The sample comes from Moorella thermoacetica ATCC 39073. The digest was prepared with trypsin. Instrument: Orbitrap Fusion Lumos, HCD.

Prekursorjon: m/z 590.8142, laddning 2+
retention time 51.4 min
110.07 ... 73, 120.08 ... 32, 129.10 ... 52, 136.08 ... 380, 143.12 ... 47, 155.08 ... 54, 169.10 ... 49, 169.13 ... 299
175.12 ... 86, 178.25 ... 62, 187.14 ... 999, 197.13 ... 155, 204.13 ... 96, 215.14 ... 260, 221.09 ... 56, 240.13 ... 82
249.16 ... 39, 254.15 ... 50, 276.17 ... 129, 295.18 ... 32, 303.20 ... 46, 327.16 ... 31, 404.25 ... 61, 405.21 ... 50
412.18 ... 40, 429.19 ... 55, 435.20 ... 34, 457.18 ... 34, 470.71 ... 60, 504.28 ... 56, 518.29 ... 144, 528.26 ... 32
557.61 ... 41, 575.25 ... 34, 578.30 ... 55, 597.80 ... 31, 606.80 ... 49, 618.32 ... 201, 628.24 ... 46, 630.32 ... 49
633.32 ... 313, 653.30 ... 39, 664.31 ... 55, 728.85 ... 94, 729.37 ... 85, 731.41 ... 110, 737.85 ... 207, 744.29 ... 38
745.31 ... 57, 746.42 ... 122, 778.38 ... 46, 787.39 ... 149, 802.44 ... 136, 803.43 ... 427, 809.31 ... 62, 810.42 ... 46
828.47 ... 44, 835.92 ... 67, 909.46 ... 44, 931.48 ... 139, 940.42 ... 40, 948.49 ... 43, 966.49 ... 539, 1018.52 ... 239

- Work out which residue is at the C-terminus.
  Lysine (K).

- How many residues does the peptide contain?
  Residues: 11.

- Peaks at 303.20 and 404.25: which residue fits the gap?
  The gap is 101.05, which matches threonine (T), residue mass 101.05.

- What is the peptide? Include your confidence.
  1) TLYGLDNTVGK, confident, 99%

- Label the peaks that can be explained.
  - 187.14: a2
- 966.49: y9
- 803.43: y8
- 136.08: Imm-Y
- 633.32: y6
- 215.14: b2
- 197.13: b2-H2O
- 518.29: y5
- 204.13: y2
- 729.37: y7-NH3
- 404.25: y4
- 221.09: int(YG)
- 129.10: y1-H2O
- 303.20: y3
- 948.49: y9-H2O

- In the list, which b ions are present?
  b2.